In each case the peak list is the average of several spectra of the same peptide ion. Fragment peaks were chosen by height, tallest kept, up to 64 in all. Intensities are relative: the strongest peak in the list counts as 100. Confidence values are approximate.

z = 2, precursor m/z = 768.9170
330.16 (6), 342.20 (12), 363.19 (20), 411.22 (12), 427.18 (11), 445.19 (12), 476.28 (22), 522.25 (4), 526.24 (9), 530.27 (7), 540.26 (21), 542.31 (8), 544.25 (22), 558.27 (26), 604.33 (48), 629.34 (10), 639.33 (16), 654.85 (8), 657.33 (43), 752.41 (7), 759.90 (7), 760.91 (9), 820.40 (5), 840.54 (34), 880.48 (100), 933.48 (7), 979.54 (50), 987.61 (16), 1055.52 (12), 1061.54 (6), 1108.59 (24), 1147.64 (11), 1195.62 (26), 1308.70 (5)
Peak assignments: y3 +TSR at 363.19 | y4 +I at 476.28 | y5 +Q at 604.33 | y7 +LY at 880.48 | y8 +V at 979.54 | y9 +E at 1108.59 | y10 +S at 1195.62 | y11 +L at 1308.70 | y11²⁺ at 654.85 | b3 +LDL at 342.20 | b5 +SE at 558.27 | b6 +V at 657.33 | b8 +LY at 933.48 | b9 +Q at 1061.54 | b4-H2O at 411.22 | b5-H2O at 540.26 | b6-H2O at 639.33 | b7-H2O at 752.41 | a5 at 530.27 | a6 at 629.34 | precursor-H2O²⁺ at 759.90 | LSE internal at 330.16 | DLSE internal at 445.19
Call: LDLSEVLYQITSR
Conf.: almost certain
Close rivals: none
Modified residues: none
Monoisotopic mass: 1535.8195 Da
Matched intensity: 78%

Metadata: Species of origin: Zea mays. Fragmentation technique: CID.